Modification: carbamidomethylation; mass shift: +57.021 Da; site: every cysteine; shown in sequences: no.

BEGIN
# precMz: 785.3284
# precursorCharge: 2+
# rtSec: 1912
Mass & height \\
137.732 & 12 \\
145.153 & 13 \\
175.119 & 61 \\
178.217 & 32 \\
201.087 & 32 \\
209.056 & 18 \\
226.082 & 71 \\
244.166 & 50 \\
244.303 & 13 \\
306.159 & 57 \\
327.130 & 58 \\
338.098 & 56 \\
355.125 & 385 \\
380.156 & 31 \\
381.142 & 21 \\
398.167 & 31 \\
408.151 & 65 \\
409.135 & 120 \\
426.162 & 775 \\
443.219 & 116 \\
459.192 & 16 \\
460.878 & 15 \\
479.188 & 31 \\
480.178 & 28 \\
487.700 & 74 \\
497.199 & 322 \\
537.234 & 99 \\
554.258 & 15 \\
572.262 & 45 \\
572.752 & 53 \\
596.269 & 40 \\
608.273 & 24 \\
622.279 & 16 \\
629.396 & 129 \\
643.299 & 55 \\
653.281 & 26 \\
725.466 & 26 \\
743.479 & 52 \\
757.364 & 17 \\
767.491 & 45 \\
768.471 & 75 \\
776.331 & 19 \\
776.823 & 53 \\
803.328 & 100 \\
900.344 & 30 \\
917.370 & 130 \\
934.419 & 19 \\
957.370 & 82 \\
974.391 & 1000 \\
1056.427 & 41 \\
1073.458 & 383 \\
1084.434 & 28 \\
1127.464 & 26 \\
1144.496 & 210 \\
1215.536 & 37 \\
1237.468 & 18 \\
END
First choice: (-17.03)-QNEAAVGNCAEHMR, firm
Modified residues: cyclisation to pyroglutamate on the N-terminus
Calculated mass: 1568.6460 Da
Backbone bonds with an ion: 12 of 13
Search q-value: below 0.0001
Protein's organism: Homo sapiens
Precursor neutral mass: 1568.642 Da
Fragment matches:
175.119,y1+
306.159,y2+
443.219,y3+
572.262,y4+
643.299,y5+
803.328,y6+
917.370,y7+
459.192,y7++
974.391,y8+
487.700,y8++
1073.458,y9+
537.234,y9++
1144.496,y10+
572.752,y10++
1215.536,y11+
608.273,y11++
226.082,b2+
355.125,b3+
426.162,b4+
497.199,b5+
596.269,b6+
900.344,y7-NH3+
957.370,y8-NH3+
1056.427,y9-NH3+
209.056,b2-NH3+
338.098,b3-NH3+
408.151,b4-H2O+
409.135,b4-NH3+
479.188,b5-H2O+
327.130,a3+
398.167,a4+
776.331,p-H2O++
776.823,p-NH3++
201.087,EA internal

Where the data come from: Organism(s): Homo sapiens. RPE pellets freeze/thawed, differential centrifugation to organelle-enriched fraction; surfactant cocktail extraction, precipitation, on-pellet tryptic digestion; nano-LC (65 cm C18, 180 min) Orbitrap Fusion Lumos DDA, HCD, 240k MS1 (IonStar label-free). Sample conditions: material: retinal pigment epithelium, organelle-enriched fraction; clinical group: no AMD (Minnesota Grading System stage 1). The protease used was trypsin. The mass spectrometer was Orbitrap Fusion Lumos.